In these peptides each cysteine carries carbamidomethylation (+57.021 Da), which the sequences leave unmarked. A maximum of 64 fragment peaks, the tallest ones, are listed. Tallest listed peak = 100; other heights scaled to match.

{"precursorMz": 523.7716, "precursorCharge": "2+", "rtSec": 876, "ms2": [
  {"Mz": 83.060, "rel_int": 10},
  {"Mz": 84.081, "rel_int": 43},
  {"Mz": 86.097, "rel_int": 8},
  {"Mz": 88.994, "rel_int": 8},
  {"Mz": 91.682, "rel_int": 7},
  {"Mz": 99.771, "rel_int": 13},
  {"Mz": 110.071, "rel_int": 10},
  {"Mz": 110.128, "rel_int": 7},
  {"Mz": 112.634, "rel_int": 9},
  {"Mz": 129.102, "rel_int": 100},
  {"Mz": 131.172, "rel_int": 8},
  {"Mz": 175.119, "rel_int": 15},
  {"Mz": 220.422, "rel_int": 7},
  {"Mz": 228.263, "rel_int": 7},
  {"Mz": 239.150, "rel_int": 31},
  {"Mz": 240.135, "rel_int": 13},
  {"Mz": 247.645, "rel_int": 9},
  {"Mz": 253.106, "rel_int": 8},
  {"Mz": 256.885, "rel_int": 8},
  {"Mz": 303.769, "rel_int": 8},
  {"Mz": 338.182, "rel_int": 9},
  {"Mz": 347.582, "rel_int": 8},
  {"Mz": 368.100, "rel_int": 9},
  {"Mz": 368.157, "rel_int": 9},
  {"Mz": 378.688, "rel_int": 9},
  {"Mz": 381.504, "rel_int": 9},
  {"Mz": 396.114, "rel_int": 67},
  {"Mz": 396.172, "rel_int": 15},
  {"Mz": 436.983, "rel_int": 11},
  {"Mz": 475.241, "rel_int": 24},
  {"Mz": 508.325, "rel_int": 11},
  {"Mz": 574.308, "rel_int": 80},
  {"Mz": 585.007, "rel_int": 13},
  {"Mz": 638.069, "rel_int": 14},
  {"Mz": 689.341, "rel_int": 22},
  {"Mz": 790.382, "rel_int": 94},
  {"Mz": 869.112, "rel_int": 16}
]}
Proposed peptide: QKTDVHYR [high]
PTMs: none; Chemical formula: C45H71N15O14; Theoretical neutral mass: 1045.5305 Da; Precursor neutral mass: 1045.529 Da
Ions assigned: [(175.119, "y1 +R"), (338.182, "y2 +Y"), (475.241, "y3 +H"), (574.308, "y4 +V"), (689.341, "y5 +D"), (790.382, "y6 +T"), (239.150, "b2-H2O"), (240.135, "b2-NH3"), (84.081, "imm. K-NH3"), (110.071, "imm. H")]

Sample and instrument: The sample was obtained from Schistosoma mansoni. Sample conditions: material: esophageal fragment; time: adult, 45 days after mouse infection. The digestion used trypsin.